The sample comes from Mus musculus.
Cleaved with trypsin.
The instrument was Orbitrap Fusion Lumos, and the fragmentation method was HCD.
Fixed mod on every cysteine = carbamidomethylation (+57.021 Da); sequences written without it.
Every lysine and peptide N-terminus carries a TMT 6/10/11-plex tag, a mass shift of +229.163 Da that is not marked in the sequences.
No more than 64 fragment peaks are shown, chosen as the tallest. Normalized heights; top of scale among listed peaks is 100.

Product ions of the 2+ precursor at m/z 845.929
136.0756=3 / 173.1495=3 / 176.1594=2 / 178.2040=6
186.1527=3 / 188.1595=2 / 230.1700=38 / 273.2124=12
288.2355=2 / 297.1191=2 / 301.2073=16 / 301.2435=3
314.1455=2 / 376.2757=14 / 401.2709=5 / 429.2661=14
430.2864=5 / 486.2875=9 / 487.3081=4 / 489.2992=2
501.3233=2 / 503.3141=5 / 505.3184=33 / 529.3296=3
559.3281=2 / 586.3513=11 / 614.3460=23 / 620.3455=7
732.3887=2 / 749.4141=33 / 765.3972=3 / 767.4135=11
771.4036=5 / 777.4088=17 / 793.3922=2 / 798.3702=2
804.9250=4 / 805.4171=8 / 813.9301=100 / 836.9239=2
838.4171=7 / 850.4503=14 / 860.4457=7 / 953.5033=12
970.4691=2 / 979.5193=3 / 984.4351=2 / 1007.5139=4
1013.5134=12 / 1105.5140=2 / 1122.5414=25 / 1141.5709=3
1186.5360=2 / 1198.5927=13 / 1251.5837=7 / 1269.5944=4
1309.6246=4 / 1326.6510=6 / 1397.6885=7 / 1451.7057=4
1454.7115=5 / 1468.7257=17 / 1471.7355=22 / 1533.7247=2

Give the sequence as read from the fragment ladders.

In neutral form, the 2+ precursor at m/z 845.929 has a mass of 1689.843 Da.

The y ladder begins at 19.018 (water plus a proton) and is read from the C-terminus:
y1 376.2757: +357.2579 = K(+229.16)
y2 505.3184: +129.0427 = E
y3 620.3455: +115.0271 = D
y4 767.4135: +147.0680 = F
Beyond the last y ion, up to the whole peptide (MH+): 923.44 = residues left unassigned

b ladder, starting at 1.007 for a proton, read from the N-terminus:
b1 301.2073: +300.2000 = A with the terminal +229.16
b2 429.2661: +128.0588 = Q
b3 486.2875: +57.0214 = G
b4 614.3460: +128.0585 = Q
b5 777.4088: +163.0628 = Y
b? 1186.5360: +409.1272 = residues left unassigned
Remainder from the last b ion to MH+ minus water: 486.30 = perhaps E + K(+229.16) (order unknown)

Across the two ladders, b 777.4088 to the complement of y 767.4135: 147.04 = M(+15.99)

The spectrum matches AQGQYM(ox)FDEK, whose calculated mass is 1689.844 Da.

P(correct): 0.99
Peak labels:
  136.0756 immonium Y
  230.1700 tag ion
  273.2124 a1
  301.2073 b1
  314.1455 internal-QGQ
  376.2757 y1
  401.2709 a2
  429.2661 b2
  486.2875 b3
  487.3081 y2-H2O
  505.3184 y2
  586.3513 a4
  614.3460 b4
  620.3455 y3
  749.4141 a5
  767.4135 y4
  777.4088 b5
  813.9301 p-CH4SO++
  836.9239 p-H2O++
  850.4503 y5-CH4SO
  860.4457 b6-CH4SO
  1007.5139 b7-CH4SO
  1013.5134 y6-CH4SO
  1122.5414 b8-CH4SO
  1141.5709 y7-CH4SO
  1186.5360 b8
  1198.5927 y8-CH4SO
  1251.5837 b9-CH4SO
  1326.6510 y9-CH4SO